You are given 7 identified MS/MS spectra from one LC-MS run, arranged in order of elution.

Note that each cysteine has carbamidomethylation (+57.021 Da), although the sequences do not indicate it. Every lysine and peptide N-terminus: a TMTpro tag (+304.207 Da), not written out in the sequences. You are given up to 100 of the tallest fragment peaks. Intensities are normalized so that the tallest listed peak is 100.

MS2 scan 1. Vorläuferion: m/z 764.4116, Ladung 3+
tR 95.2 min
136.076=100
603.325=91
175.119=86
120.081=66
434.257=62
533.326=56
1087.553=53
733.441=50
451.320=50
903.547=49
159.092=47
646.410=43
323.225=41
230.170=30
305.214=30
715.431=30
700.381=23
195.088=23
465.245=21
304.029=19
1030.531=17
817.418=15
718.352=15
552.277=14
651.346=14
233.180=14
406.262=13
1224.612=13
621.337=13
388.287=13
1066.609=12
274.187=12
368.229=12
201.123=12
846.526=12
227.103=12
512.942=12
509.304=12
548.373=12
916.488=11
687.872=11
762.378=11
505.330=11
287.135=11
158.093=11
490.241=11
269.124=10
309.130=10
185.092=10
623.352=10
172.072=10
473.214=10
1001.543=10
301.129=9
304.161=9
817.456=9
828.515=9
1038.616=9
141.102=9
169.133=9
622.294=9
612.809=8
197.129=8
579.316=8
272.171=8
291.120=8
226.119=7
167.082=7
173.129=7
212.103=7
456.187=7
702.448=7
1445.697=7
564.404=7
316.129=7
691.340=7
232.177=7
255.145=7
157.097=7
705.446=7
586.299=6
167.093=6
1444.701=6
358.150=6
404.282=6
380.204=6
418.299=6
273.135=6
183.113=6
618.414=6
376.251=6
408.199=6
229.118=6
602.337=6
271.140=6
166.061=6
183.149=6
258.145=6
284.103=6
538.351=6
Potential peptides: {"EVLSLGYHGNVVDLWER isolated at M+1": "99%"}
Formula: C98[13C]7H161N25[15N]2O30
Matched intensity: 63%
Order not shown by the fragments: none
Interpreted peaks: imm(Y) at 136.076, y4+ at 603.325, y1+ at 175.119, b1+ at 434.257, b2+ at 533.326, y9+ at 1087.553, b4+ at 733.441, b6+ at 903.547, imm(W) at 159.092, b3+ at 646.410, whole tag at 305.214, b4-H2O+ at 715.431, internal HG at 195.088, y8+ at 1030.531, y6+ at 817.418, y5+ at 718.352, a1+ at 406.262, y10+ at 1224.612, b7+ at 1066.609, internal LS at 201.123, b5+ at 846.526, y7+ at 916.488, b10++ at 687.872, a2+ at 505.330, y2-NH3+ at 287.135, y1-NH3+ at 158.093, y3+ at 490.241, internal HGN at 309.130, internal GN at 172.072, y3-NH3+ at 473.214, internal YH at 301.129, y2+ at 304.161, b5-H2O+ at 828.515, a7+ at 1038.616, y10++ at 612.809, internal LS-CO at 173.129, y12+ 13C at 1445.697, internal WE at 316.129, a4+ at 705.446, y4-NH3+ at 586.299, internal HG-CO at 167.093, y12+ at 1444.701, internal GYH at 358.150, internal YH-CO at 273.135, internal LS-H2O at 183.113, a3+ at 618.414, internal HGNV at 408.199, internal DL at 229.118, b8++ at 602.337, internal GNV at 271.140, internal SLG at 258.145

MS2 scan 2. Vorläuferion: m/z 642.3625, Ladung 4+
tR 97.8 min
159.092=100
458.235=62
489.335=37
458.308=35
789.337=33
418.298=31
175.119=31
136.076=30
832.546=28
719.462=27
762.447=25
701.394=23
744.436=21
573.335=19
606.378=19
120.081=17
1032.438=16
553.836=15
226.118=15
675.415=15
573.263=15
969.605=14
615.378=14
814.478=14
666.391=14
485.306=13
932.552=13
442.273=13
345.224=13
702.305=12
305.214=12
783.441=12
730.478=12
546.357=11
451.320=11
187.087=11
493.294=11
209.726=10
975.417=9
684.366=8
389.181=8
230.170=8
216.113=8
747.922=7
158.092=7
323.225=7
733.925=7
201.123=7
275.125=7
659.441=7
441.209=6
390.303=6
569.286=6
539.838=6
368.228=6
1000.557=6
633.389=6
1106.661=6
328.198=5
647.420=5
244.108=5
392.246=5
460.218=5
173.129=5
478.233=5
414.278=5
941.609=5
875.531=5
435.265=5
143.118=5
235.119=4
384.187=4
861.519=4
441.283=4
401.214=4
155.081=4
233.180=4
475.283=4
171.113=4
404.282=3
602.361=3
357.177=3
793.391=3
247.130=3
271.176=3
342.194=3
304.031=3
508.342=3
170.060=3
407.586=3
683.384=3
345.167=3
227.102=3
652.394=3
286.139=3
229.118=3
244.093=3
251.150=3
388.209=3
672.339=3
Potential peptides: {"STLLIHHPQYAWLQDLGLR isolated at M+1": "99%"}
Formula: C113[13C]7H186N30[15N]2O30
Matched intensity: 51%
Order not shown by the fragments: G17-L18
Interpreted peaks: imm(W) at 159.092, y4+ at 458.308, y1+ at 175.119, imm(Y) at 136.076, b5+ at 832.546, b4+ at 719.462, y6+ at 701.394, y5+ at 573.335, b3+ at 606.378, b7++ at 553.836, internal PQ at 226.118, b6+ at 969.605, y7+ at 814.478, b9++ at 666.391, b6++ at 485.306, y3+ at 345.224, whole tag at 305.214, b11++ at 783.441, b2+ at 493.294, y6-NH3+ at 684.366, internal PQY at 389.181, b10++ at 747.922, y1-NH3+ at 158.092, internal DL-CO at 201.123, internal HH at 275.125, y8+ at 1000.557, b7+ at 1106.661, y3-NH3+ at 328.198, b1+ at 392.246, internal PQYA at 460.218, a6+ at 941.609, internal LG-CO at 143.118, internal HP at 235.119, y4-NH3+ at 441.283, b2-H2O+ at 475.283, internal LG at 171.113, b8++ at 602.361, internal LQD at 357.177, internal HH-CO at 247.130, y2-NH3+ at 271.176, y6-H2O++ at 342.194, y6-H2O+ at 683.384, internal DLG at 286.139, internal DL at 229.118, internal QD at 244.093, internal IH at 251.150, internal IHH at 388.209

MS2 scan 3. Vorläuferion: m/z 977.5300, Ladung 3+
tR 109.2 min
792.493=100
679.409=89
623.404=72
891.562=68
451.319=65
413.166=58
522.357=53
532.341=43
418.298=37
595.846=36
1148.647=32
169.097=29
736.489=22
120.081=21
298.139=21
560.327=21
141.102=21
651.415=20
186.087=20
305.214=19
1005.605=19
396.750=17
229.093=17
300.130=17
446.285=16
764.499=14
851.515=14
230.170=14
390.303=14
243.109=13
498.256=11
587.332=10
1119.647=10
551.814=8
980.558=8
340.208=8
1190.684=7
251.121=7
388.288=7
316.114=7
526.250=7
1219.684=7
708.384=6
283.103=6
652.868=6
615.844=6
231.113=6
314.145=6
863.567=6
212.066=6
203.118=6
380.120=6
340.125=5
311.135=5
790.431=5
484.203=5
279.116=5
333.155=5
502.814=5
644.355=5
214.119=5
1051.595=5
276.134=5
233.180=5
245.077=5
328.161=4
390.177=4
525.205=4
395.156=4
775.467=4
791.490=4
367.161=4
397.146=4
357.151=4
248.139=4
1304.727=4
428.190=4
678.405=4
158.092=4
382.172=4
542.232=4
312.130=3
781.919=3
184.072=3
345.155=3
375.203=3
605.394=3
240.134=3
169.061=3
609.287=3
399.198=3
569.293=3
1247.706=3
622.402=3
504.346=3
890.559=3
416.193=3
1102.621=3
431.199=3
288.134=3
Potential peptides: {"INFLVNNAGGQFMAPAEDITAK isolated at M+1": "99%"}
Formula: C119[13C]14H211N29[15N]4O38S
Matched intensity: 78%
Order not shown by the fragments: Q11-M13
Interpreted peaks: b4+ at 792.493, b3+ at 679.409, y3+ at 623.404, b5+ at 891.562, y1+ at 451.319, internal PAED at 413.166, y2+ at 522.357, b2+ at 532.341, b1+ at 418.298, y8+ at 1148.647, internal AP at 169.097, y4+ at 736.489, imm(F) at 120.081, internal PAE at 298.139, internal AP-CO at 141.102, a3+ at 651.415, internal NA at 186.087, whole tag at 305.214, b6+ at 1005.605, internal NN at 229.093, internal NNA at 300.130, a4+ at 764.499, y5+ at 851.515, a1+ at 390.303, internal NAG at 243.109, b7+ at 1119.647, y6+ at 980.558, b8+ at 1190.684, internal FM-CO at 251.121, internal AED at 316.114, internal PAEDI at 526.250, y9+ at 1219.684, internal AGGQ at 314.145, a5+ at 863.567, internal FM at 279.116, internal GQF at 333.155, internal VN at 214.119, y7+ at 1051.595, internal QF at 276.134, internal ED at 245.077, internal VNN at 328.161, internal GGQF at 390.177, b4-NH3+ at 775.467, internal NNAG at 357.151, internal QF-CO at 248.139, b10+ at 1304.727, internal NA-CO at 158.092, internal NFL at 375.203, y3-H2O+ at 605.394, internal APA at 240.134, internal VNNA at 399.198, b9+ at 1247.706, a2+ at 504.346, b7-NH3+ at 1102.621

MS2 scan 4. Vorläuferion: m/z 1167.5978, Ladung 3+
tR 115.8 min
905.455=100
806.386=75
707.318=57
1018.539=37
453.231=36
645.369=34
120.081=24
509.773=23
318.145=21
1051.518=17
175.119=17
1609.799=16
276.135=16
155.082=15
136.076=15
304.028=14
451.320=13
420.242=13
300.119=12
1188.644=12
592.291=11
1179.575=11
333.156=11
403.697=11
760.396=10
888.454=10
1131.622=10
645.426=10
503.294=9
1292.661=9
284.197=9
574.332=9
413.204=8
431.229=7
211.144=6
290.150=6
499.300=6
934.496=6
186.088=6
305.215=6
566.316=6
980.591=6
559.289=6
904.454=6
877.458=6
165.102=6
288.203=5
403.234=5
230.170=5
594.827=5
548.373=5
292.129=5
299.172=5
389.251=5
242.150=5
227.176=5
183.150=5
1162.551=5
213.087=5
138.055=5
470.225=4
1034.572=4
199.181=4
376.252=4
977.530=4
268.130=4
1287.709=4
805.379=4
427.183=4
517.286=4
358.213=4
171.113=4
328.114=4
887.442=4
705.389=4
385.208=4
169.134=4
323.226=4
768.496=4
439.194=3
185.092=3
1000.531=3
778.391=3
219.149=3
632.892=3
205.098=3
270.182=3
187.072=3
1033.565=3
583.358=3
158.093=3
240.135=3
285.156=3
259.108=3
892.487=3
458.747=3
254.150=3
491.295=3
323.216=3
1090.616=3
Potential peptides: {"DGDDVVILGVFQGVGDPGYLQYQDAANTLR isolated at M+1": "99%"}
Formula: C149[13C]7H240N38[15N]2O51
Matched intensity: 68%
Order not shown by the fragments: G2-D3, F11-D16, P17-Y19
Interpreted peaks: b6+ at 905.455, b5+ at 806.386, b4+ at 707.318, b7+ at 1018.539, y6+ at 645.369, imm(F) at 120.081, internal PGY at 318.145, y9+ at 1051.518, y1+ at 175.119, y14+ at 1609.799, internal FQ at 276.135, internal PG at 155.082, imm(Y) at 136.076, b1+ at 420.242, b9+ at 1188.644, b3+ at 592.291, y10+ at 1179.575, internal FQG at 333.156, y7+ at 760.396, y8+ at 888.454, b8+ at 1131.622, y4+ at 503.294, y11+ at 1292.661, internal ILG at 284.197, y5+ at 574.332, internal PGYL at 431.229, internal QG at 186.088, whole tag at 305.215, internal PGYLQ at 559.289, a6+ at 877.458, y2+ at 288.203, internal QY at 292.129, y3+ at 389.251, internal LQ at 242.150, internal IL at 227.176, y10-NH3+ at 1162.551, internal DP at 213.087, internal IL-CO at 199.181, b10+ at 1287.709, internal LG at 171.113, b6-H2O+ at 887.442, internal DP-CO at 185.092, b7-H2O+ at 1000.531, a5+ at 778.391, internal LGV at 270.182, internal DA at 187.072, y1-NH3+ at 158.093, internal QGV at 285.156

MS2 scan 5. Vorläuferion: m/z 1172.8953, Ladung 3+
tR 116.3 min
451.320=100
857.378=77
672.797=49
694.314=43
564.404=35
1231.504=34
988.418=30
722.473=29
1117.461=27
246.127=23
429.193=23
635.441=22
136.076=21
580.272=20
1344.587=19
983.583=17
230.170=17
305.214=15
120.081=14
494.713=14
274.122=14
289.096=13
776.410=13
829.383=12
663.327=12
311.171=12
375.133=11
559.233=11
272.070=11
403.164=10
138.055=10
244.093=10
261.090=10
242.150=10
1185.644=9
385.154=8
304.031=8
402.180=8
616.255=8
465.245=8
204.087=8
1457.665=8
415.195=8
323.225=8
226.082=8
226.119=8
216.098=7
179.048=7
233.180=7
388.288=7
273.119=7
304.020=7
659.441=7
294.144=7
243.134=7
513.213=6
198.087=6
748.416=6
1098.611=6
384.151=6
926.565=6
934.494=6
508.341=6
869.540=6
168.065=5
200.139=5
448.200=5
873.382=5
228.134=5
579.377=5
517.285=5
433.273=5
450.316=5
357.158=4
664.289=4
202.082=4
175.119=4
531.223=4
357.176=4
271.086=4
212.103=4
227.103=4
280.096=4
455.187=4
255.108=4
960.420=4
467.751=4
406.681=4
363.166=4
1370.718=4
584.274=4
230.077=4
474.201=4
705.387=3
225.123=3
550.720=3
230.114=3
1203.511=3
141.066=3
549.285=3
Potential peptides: {"CDNYMENLLQCIEASGGASDGGFSAIK isolated at M+1": "99%"}
Formula: C136[13C]14H237N35[15N]4O51S3
Matched intensity: 66%
Order not shown by the fragments: Q10-S15, G16-A18
Interpreted peaks: y1+ at 451.320, b4+ at 857.378, b3+ at 694.314, y2+ at 564.404, b7+ at 1231.504, b5+ at 988.418, y4+ at 722.473, b6+ at 1117.461, internal CI-CO at 246.127, y3+ at 635.441, imm(Y) at 136.076, b2+ at 580.272, b8+ at 1344.587, y7+ at 983.583, whole tag at 305.214, imm(F) at 120.081, internal CI at 274.122, internal QC at 289.096, a4+ at 829.383, internal MEN at 375.133, internal CIE at 403.164, internal EN at 244.093, internal ME at 261.090, internal LQ at 242.150, y9+ at 1185.644, internal CIE-H2O at 385.154, internal LQC at 402.180, b1+ at 465.245, b9+ at 1457.665, internal EN-H2O at 226.082, internal ASG at 216.098, internal ASGG at 273.119, internal IE at 243.134, internal ASG-H2O at 198.087, y8+ at 1098.611, y6+ at 926.565, y5+ at 869.540, internal NL-CO at 200.139, internal NL at 228.134, internal SGG at 202.082, internal QCIE at 531.223, internal ENL at 357.176, a5+ at 960.420, internal GFSA at 363.166, y12+ at 1370.718, internal DN at 230.077, internal CIEA at 474.201, internal IE-H2O at 225.123, a7+ at 1203.511

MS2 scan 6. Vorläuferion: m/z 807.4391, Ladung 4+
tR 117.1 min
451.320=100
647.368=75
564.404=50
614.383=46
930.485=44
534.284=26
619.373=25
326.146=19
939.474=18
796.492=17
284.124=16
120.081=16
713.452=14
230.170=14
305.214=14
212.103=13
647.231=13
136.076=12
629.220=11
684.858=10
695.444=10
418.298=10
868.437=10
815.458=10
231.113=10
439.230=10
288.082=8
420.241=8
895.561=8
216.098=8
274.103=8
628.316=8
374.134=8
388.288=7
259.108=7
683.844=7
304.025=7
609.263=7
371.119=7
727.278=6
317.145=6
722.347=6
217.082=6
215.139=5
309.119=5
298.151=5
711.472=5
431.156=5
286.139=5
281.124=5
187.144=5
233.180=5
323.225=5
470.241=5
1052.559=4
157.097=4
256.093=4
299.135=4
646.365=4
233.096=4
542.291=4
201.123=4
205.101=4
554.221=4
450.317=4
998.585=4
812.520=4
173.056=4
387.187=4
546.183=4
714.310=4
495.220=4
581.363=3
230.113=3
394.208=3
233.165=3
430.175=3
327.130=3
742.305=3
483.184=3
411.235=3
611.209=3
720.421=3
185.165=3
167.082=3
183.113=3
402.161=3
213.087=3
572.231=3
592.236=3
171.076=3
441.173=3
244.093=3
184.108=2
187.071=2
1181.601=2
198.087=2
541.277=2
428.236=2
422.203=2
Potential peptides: {"DGGIPADPNNIFLSTGASDAIVTMLK isolated at M+1": "90%"}
Formula: C130[13C]14H235N31[15N]4O45S
Matched intensity: 55%
Order not shown by the fragments: P5-A6, P8-I21
Interpreted peaks: y1+ at 451.320, b4+ at 647.368, y2+ at 564.404, b7+ at 930.485, b3+ at 534.284, a4+ at 619.373, internal PNN at 326.146, y4+ at 796.492, internal PAD at 284.124, imm(F) at 120.081, whole tag at 305.214, internal TGA-H2O at 212.103, y3+ at 695.444, b6+ at 815.458, internal PNNI at 439.230, b1+ at 420.241, y5+ at 895.561, internal GAS at 216.098, internal ASD at 274.103, internal PADPNN at 609.263, internal STGA at 317.145, internal ASD-H2O at 256.093, internal SDAI at 387.187, internal PADPN at 495.220, internal TGA at 230.113, internal DPN at 327.130, internal DPNN at 441.173, internal GAS-H2O at 198.087

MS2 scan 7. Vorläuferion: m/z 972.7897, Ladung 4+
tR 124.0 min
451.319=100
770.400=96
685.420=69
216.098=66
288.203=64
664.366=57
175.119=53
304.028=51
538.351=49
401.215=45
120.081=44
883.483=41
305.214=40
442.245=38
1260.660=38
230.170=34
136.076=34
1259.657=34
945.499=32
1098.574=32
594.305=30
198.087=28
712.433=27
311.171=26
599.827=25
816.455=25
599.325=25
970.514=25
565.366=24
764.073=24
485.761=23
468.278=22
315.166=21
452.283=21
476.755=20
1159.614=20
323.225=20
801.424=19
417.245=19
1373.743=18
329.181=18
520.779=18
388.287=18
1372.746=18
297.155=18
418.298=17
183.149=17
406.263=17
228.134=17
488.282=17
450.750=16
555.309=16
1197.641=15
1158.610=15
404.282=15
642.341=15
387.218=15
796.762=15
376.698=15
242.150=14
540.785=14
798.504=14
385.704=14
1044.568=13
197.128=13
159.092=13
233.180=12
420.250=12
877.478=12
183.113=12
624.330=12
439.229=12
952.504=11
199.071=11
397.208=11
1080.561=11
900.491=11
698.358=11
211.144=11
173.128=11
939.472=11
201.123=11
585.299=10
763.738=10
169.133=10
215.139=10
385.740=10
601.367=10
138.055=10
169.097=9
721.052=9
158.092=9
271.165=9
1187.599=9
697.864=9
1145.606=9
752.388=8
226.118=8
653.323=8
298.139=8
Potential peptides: {"LMDHVGTEPSIKEDQVIQLMNTIFSK isolated at M+2": "85%", "none of these": "15%"}
Formula: C154[13C]21H288N36[15N]6O51S2
Matched intensity: 30%
Order not shown by the fragments: M2-D3, G6-E8, P9-D14, I17-T22
Interpreted peaks: y1+ at 451.319, y3+ at 685.420, b3+ at 664.366, y2+ at 538.351, b4++ at 401.215, imm(F) at 120.081, whole tag at 305.214, b8++ at 594.305, internal NTI-H2O at 311.171, b15+++ 13C at 764.073, a8+ at 1159.614, b4+ at 801.424, internal NTI at 329.181, b7-H2O++ at 520.779, b1+ at 418.298, b5++ at 450.750, b16+++ at 796.762, y4+ at 798.504, b5+ at 900.491, b8-H2O++ at 585.299, b15+++ at 763.738, b14+++ at 721.052, b8+ at 1187.599

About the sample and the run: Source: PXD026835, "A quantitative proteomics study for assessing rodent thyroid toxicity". Species: Rattus norvegicus. Tissue lysed in RIPA buffer with inhibitors; SP3 digestion with trypsin; TMTpro 16-plex labelling; two fractions; nano-LC (UltiMate 3000, NanoMate ESI) on Q Exactive HF, top-15 data-dependent acquisition. Recorded for this sample: strain: Wistar (RjHan:WI), male; material: liver; fraction: 2. Digestion of the proteins employed trypsin. Instrument and fragmentation method: Q Exactive HF, HCD.